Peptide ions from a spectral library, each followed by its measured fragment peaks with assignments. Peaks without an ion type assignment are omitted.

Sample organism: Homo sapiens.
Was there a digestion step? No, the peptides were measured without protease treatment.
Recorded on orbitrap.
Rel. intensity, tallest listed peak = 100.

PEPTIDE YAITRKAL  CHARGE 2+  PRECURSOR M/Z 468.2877
74.061   5% = imm T
86.097   48% = imm L/I
132.102   13% = y1
136.076   77% = imm Y
185.128   3% = y2-H2O
203.139   9% = y2
207.113   42% = a2
215.139   4% = internal IT
235.108   33% = b2
457.286   2% = internal TRKA
459.777   4% = precursor-NH3^2
487.337   4% = y4
499.334   3% = internal ITRK
570.372   9% = y5-H2O
588.382   41% = y5
701.466   93% = y6
733.433   6% = b6
772.503   64% = y7
776.475   6% = a7
786.462   7% = b7-H2O
804.472   29% = b7
935.565   100% = precursor
Confidence: confident

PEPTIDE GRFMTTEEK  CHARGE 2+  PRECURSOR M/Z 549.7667
84.045   3% = imm E-H2O
84.082   8% = imm K-NH3
102.056   6% = imm E
129.103   15% = y1-H2O
130.087   6% = y1-NH3
147.113   12% = y1
258.145   10% = y2-H2O
276.155   9% = y2
387.188   1% = y3-H2O
540.762   4% = precursor-H2O^2
593.287   1% = b5
666.337   1% = a6
694.337   5% = b6
795.380   7% = a7
823.378   28% = b7
924.424   5% = a8
952.420   19% = b8
1098.525   100% = precursor
Confidence: confident

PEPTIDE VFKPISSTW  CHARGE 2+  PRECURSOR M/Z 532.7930
74.061   15% = imm T
84.082   21% = imm K-NH3
86.097   58% = imm L/I
120.081   54% = imm F
159.092   41% = imm W
183.150   6% = internal PI-CO
205.098   100% = y1
211.145   11% = internal PI
219.150   58% = a2
247.145   16% = b2
276.171   7% = internal FK
280.166   4% = internal PIS-H2O
288.135   9% = y2-H2O
298.177   17% = internal PIS
306.145   27% = y2
339.239   8% = internal KPI
385.208   3% = internal PISS
426.272   4% = internal KPIS
486.257   3% = internal PISST
672.406   7% = b6
690.347   30% = y6
759.445   4% = b7
818.445   56% = y7
860.487   7% = b8
965.511   8% = y8
Confidence: confident

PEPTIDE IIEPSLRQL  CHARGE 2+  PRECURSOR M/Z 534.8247
86.097   35% = imm L/I
102.055   1% = imm E
132.102   2% = y1
199.180   43% = a2
227.175   26% = b2
243.134   4% = y2-NH3
356.217   3% = b3
399.235   2% = y3-NH3
416.262   4% = y3
529.344   2% = y4
616.377   6% = y5
696.403   1% = y6-NH3
713.429   100% = y6
824.460   6% = y7-H2O
842.472   47% = y7
955.556   6% = y8
Confidence: confident

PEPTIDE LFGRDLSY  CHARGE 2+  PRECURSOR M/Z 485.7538
86.097   100% = imm L/I
120.081   39% = imm F
136.076   20% = imm Y
182.082   27% = y1
201.124   3% = internal LS
233.165   36% = a2
261.161   1% = b2
269.114   9% = y2
589.312   11% = b5
674.399   12% = a6
702.393   4% = b6
710.348   74% = y6
761.431   7% = a7
771.415   3% = b7-H2O
789.426   13% = b7
839.404   3% = y7-H2O
857.418   51% = y7
Confidence: confident

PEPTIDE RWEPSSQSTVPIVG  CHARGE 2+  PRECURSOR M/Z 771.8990
175.108   5% = y2
183.150   21% = internal PI-CO
211.145   32% = internal PI
310.213   10% = internal VPI
385.245   28% = y4
472.232   6% = b3
656.317   1% = b5
743.348   1% = b6
853.395   1% = b7-H2O
871.408   2% = b7
1031.499   2% = a9
1041.478   21% = b9-H2O
1059.486   14% = b9
1130.560   44% = a10
1140.542   15% = b10-H2O
1158.556   100% = b10
1255.605   5% = b11
1340.689   3% = a12
1368.687   8% = b12
Confidence: confident